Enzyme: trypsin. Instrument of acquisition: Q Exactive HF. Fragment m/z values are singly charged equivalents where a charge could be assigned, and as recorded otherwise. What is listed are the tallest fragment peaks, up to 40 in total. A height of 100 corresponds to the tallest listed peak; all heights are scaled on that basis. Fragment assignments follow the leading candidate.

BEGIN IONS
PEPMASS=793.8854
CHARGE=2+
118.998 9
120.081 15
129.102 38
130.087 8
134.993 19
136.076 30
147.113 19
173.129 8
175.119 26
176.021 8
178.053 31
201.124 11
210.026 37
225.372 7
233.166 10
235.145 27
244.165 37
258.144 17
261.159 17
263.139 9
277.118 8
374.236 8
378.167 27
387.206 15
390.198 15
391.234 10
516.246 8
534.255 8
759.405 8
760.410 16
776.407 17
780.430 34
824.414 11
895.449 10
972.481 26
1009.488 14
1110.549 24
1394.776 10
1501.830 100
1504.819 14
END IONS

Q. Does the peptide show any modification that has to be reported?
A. No modifications to list.

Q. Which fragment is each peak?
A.
- imm F, 120.081
- y1-H2O, 129.102
- y1-NH3, 130.087
- imm Y, 136.076
- y1, 147.113
- a2, 235.145
- b2, 263.139
- y3, 374.236
- b3, 378.167
- y7, 824.414
- y8, 895.449
- y9, 1009.488
- y10, 1110.549

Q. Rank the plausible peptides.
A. VYDVTNASSFENIK (confident)

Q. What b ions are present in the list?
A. b2 and b3.

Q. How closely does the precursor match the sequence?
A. m/z (calc) = 793.8885; error = -3.9 ppm.

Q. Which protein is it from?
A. Ypt/Rab-type GTPase YPT7 (YPT7, P32939, Saccharomyces cerevisiae), residues 88 to 101.

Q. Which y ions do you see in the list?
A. y1, y3, y7, y8, y9 and y10.